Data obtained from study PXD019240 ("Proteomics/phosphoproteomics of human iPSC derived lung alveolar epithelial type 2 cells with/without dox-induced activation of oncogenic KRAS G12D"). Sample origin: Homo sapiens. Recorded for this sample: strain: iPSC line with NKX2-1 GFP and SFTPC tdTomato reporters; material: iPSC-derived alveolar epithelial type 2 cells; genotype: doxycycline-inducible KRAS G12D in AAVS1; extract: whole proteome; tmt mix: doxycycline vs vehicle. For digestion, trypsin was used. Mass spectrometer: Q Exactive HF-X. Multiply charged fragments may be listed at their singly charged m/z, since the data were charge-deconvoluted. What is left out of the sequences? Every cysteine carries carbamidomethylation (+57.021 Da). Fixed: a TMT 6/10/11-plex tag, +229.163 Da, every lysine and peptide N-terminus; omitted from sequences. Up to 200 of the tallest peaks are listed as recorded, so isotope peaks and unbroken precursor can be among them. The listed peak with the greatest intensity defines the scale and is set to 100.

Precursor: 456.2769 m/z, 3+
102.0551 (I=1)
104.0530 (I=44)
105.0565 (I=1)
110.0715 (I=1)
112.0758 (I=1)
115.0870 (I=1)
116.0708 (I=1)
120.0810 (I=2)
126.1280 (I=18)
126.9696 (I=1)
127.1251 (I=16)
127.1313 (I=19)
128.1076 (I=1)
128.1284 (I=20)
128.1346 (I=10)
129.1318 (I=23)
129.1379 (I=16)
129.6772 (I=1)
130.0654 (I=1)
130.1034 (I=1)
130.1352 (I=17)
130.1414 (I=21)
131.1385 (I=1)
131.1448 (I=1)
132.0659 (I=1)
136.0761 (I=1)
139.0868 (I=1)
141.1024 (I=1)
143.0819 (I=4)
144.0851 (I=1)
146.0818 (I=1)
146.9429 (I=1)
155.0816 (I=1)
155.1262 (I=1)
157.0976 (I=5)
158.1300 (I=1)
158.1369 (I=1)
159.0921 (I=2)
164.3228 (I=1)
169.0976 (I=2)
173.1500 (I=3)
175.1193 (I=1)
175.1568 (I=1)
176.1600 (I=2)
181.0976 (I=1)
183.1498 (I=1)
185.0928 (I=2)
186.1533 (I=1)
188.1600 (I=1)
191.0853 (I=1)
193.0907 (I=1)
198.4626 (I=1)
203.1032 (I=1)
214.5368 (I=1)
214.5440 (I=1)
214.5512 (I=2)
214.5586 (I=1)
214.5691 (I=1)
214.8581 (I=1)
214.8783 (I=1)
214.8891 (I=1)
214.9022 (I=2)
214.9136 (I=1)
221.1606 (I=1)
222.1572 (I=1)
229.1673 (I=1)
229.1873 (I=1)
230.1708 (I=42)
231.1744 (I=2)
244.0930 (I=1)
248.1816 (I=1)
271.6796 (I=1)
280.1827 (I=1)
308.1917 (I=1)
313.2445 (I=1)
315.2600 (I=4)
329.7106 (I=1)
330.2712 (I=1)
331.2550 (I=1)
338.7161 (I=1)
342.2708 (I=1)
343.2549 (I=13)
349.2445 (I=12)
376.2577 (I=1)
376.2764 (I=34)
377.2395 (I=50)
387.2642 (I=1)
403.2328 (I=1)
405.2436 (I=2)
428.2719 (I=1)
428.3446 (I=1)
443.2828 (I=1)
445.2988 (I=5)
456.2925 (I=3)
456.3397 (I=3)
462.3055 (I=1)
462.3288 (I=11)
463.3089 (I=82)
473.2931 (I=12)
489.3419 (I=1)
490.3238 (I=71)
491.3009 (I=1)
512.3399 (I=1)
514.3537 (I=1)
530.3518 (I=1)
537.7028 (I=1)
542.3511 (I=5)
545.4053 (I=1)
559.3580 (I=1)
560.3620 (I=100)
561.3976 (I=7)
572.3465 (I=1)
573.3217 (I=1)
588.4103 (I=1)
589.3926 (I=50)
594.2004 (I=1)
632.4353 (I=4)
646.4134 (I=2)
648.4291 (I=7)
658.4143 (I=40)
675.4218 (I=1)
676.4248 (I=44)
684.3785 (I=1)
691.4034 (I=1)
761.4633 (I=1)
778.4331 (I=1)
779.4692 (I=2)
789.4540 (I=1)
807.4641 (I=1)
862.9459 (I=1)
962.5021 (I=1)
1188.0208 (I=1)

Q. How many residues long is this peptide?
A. Peptide length = 8 residues.

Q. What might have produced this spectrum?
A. FLVSMPSK
Estimated confidence: very strong
Also possible: n/a

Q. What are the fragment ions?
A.
ion	m/z
y1	376.2764
y2	463.3089
y3	560.3620
y4	691.4034
y5	778.4331
b1	377.2395
b2	490.3238
b3	589.3926
b4	676.4248
b5	807.4641
y2-H2O	445.2988
y3-H2O	542.3511
y3-H2O 2+	271.6796
b4-H2O	658.4143
b5-H2O	789.4540
a1	349.2445
a2	462.3288
a3	561.3976
a4	648.4291
a5	779.4692
int PS-CO	157.0976
int PS	185.0928
immonium M	104.0530
immonium F	120.0810
intact tag	230.1708
tag reporter	126.1280
tag reporter	127.1251
tag reporter	127.1313
tag reporter	128.1284
tag reporter	128.1346
tag reporter	129.1318
tag reporter	129.1379
tag reporter	130.1352
tag reporter	130.1414
tag reporter	131.1385
tag reporter	131.1448
immonium M M+1	105.0565
intact tag M+1	231.1744